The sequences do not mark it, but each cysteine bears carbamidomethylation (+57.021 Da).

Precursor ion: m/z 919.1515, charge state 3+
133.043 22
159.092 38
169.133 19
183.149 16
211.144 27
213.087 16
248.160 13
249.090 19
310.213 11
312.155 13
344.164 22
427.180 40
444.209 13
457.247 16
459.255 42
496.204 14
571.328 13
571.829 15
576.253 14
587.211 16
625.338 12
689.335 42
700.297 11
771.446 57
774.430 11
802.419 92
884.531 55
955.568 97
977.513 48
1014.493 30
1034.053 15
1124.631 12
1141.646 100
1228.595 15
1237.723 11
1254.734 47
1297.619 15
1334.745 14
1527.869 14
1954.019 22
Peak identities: 248.160: y2, 459.255: y4, 771.446: y7, 884.531: y8, 955.568: y9, 1141.646: y10, 571.328: y10^2+, 1254.734: y11, 1954.019: y17, 977.513: y17^2+, 1034.053: y18^2+, 211.144: b2, 310.213: b3, 457.247: b4, 689.335: b6, 802.419: b7, 1014.493: b9, 1228.595: b11, 625.338: b6-CH4SO, 183.149: a2, 774.430: a7, 213.087: internal PD, 249.090: internal M[Oxidation]T, 312.155: internal PDV, 344.164: internal PVM[Oxidation], 427.180: internal PDVD, 576.253: internal PVM[Oxidation]TM, 587.211: internal PDVDC, 700.297: internal PDVDCL, 133.043: immonium C(cam), 159.092: immonium W, 571.829: y10^2+ isotope
Peptide candidates:
* LPVM[Oxidation]TMIPDVDCLLWAIGRVPNTK (fairly confident, 85%)
* LPVMTM[Oxidation]IPDVDCLLWAIGRVPNTK (doubtful, 10%)
The fragments leave the site open.
Modified residues: oxidation on M4 | Formula: C123H203N31O34S3 | Source protein: Glutathione reductase, mitochondrial (GSR, P00390) | Protein positions: 317-340 | Protein's organism: Homo sapiens | Measured neutral mass: 2754.433 Da | Order not shown by the fragments: L1-P2, T5-M6, P8-D9, V10-D11, C12-L13, G18-V20, P21-N22, T23-K24

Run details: The sample analysed here came from Homo sapiens. Conditions of this sample: clinical group: histologically normal; time: fetal; material: heart; extract: basic reversed-phase peptide fractionation; method: basic reversed-phase fractionation, LTQ Orbitrap Elite; fraction: 01. Proteins were proteolysed with trypsin. Fragmentation used: HCD.